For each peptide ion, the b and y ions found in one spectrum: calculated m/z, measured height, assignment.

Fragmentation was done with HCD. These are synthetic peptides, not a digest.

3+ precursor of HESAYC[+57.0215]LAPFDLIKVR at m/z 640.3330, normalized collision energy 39
* (175.12;56) = y1
* (267.11;29) = b2
* (274.19;10) = y2
* (294.62;6) = b5++
* (354.14;4) = b3
* (372.24;4) = y6++
* (374.64;4) = b6++
* (402.28;13) = y3
* (425.18;38) = b4
* (445.78;6) = y7++
* (494.30;21) = y8++
* (515.37;24) = y4
* (588.24;54) = b5
* (628.45;53) = y5
* (743.48;39) = y6
* (748.27;50) = b6
* (861.36;19) = b7
* (890.55;33) = y7
* (932.39;8) = b8
* (987.60;100) = y8
* (1058.64;15) = y9
* (1171.72;6) = y10

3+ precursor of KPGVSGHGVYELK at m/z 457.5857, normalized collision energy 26
* (147.11;13) = y1
* (226.15;4) = b2
* (260.20;28) = y2
* (332.18;12) = b7++
* (360.69;10) = b8++
* (389.24;2) = y3
* (410.23;9) = b9++
* (423.23;4) = y7++
* (491.76;9) = b10++
* (495.26;5) = y9++
* (526.30;5) = b6
* (544.79;3) = y10++
* (552.30;8) = y4
* (556.28;27) = b11++
* (573.30;17) = y11++
* (612.82;10) = b12++
* (621.83;100) = y12++
* (651.37;4) = y5
* (663.36;2) = b7
* (708.39;21) = y6
* (720.38;1) = b8
* (819.45;3) = b9
* (845.45;3) = y7
* (902.47;3) = y8
* (989.51;7) = y9
* (1145.59;2) = y11

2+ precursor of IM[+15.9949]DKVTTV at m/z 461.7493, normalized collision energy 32
* (118.09;81) = y1
* (219.13;100) = y2
* (261.13;36) = b2
* (320.18;9) = y3
* (352.69;6) = b6++
* (376.15;21) = b3
* (403.21;6) = b7++
* (405.21;6) = y7++
* (419.25;4) = y4
* (504.25;21) = b4
* (547.34;15) = y5
* (603.32;38) = b5
* (662.37;62) = y6
* (704.36;30) = b6
* (805.41;17) = b7
* (809.41;91) = y7

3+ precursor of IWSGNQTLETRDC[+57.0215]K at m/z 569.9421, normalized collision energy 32
* (147.11;3) = y1
* (300.17;17) = b2
* (307.14;33) = y2
* (404.68;1) = y6++
* (422.17;1) = y3
* (511.75;2) = y8++
* (575.78;5) = y9++
* (578.27;6) = y4
* (632.80;9) = y10++
* (661.31;19) = y11++
* (679.32;18) = y5
* (704.83;100) = y12++
* (797.87;31) = y13++
* (808.36;22) = y6
* (921.45;26) = y7
* (1022.49;27) = y8
* (1150.55;6) = y9